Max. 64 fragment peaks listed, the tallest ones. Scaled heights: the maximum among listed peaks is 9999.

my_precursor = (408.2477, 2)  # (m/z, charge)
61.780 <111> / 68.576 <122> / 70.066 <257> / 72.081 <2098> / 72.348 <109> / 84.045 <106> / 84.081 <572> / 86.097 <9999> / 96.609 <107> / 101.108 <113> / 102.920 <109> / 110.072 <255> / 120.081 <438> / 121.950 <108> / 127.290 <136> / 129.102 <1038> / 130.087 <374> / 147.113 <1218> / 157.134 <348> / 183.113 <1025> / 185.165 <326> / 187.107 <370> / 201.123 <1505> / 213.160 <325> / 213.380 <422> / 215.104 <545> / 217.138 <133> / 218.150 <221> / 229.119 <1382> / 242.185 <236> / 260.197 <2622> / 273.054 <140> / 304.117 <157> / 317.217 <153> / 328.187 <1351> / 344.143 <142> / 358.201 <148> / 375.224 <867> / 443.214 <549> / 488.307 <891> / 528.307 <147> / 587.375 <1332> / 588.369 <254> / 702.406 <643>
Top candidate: LDVLDLK (confidence 0.99)
Mods: none
Chemical formula: C37H66N8O12
Mass error: +1.0 ppm
Explained intensity: 85%
Bond coverage: 6 of 6
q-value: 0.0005
Residues the ladder does not order: none
Peak labels:
61.780 <111> [?] / 68.576 <122> [?] / 70.066 <257> [?] / 72.081 <2098> [imm(V)] / 72.348 <109> [?] / 84.045 <106> [?] / 84.081 <572> [imm(K-NH3)] / 86.097 <9999> [imm(L/I)] / 96.609 <107> [?] / 101.108 <113> [imm(K)] / 102.920 <109> [?] / 110.072 <255> [?] / 120.081 <438> [?] / 121.950 <108> [?] / 127.290 <136> [?] / 129.102 <1038> [y1-H2O] / 130.087 <374> [y1-NH3] / 147.113 <1218> [y1] / 157.134 <348> [?] / 183.113 <1025> [?] / 185.165 <326> [int. VL-CO] / 187.107 <370> [int. DV-CO] / 201.123 <1505> [a2] / 213.160 <325> [int. VL] / 213.380 <422> [?] / 215.104 <545> [int. DV] / 217.138 <133> [?] / 218.150 <221> [?] / 229.119 <1382> [b2] / 242.185 <236> [y2-H2O] / 260.197 <2622> [y2] / 273.054 <140> [?] / 304.117 <157> [?] / 317.217 <153> [?] / 328.187 <1351> [b3] / 344.143 <142> [?] / 358.201 <148> [y3-NH3] / 375.224 <867> [y3] / 443.214 <549> [int. DVLD] / 488.307 <891> [y4] / 528.307 <147> [?] / 587.375 <1332> [y5] / 588.369 <254> [?] / 702.406 <643> [y6]

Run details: This sample is of Maribacter sp. MAR_2009_72 origin. Cells pelleted, bead-beating lysis, short SDS-PAGE run, in-gel trypsin digestion, C18 desalting; EASY-nLC 1200 with self-packed C18 column, 85 min gradient, Q Exactive HF data-dependent top 15 acquisition, label-free quantification. Sample conditions: strain: MAR_2009_72 (DSM 29384); material: cells; medium: HaHa_100V with 0.3 g/L casamino acids; treatment: galactose; dose: 2 g/L; time: harvest at OD600 0.25. Digestion: trypsin. The fragmentation method was HCD, and the measurements were made on Q Exactive HF.